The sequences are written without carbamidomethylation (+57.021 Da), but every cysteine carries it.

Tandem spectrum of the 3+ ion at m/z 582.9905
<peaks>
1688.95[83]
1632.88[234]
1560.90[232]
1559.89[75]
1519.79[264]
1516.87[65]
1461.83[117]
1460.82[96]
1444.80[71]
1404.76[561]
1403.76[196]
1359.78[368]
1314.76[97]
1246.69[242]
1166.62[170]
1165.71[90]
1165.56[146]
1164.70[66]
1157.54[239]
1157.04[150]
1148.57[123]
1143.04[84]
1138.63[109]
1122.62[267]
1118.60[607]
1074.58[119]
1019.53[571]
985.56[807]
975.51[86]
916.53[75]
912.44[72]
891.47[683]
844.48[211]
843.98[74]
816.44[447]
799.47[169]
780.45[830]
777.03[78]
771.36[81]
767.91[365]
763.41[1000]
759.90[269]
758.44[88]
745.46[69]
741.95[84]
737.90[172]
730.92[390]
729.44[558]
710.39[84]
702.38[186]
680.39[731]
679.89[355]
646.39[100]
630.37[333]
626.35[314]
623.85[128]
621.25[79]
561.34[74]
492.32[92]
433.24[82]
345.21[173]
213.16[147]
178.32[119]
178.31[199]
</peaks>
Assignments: 646.39 y5, 745.46 y6, 1138.63 y9, 710.39 y12 2+, 767.91 y13 2+, 630.37 z5, 729.44 z6, 985.56 z8, 1122.62 z9, 1403.76 z12, 702.38 z12 2+, 759.90 z13 2+, 816.44 z14 2+, 213.16 b2, 345.21 c3, 626.35 c6, 763.41 c7, 891.47 c8, 1019.53 c9, 1118.60 c10, 1246.69 c11, 623.85 c11 2+, 1359.78 c12, 680.39 c12 2+, 1460.82 c13, 730.92 c13 2+, 1559.89 c14, 780.45 c14 2+, 1404.76 z12+H, 1519.79 z13+H, 1632.88 z14+H, 1461.83 c13 13C
Top candidate: VIDSPPHQQVKITVW
Match confidence: 99%
Mods: none; Elemental formula: C81H127N21O22; Calculated monoisotopic mass: 1745.9465 Da; Precursor mass error: +1.8 ppm; From protein: Cubilin (CUBN, O60494); Residues: 3309-3323

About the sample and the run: Origin (species): Homo sapiens. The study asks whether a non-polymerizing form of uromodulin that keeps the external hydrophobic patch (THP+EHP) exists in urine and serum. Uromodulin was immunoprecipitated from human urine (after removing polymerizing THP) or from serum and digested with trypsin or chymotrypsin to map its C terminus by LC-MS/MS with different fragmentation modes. The sample: method: Orbitrap Fusion Lumos, chymotrypsin digest, EThcD. Proteolysis: chymotrypsin. Dissociation method: EThcD.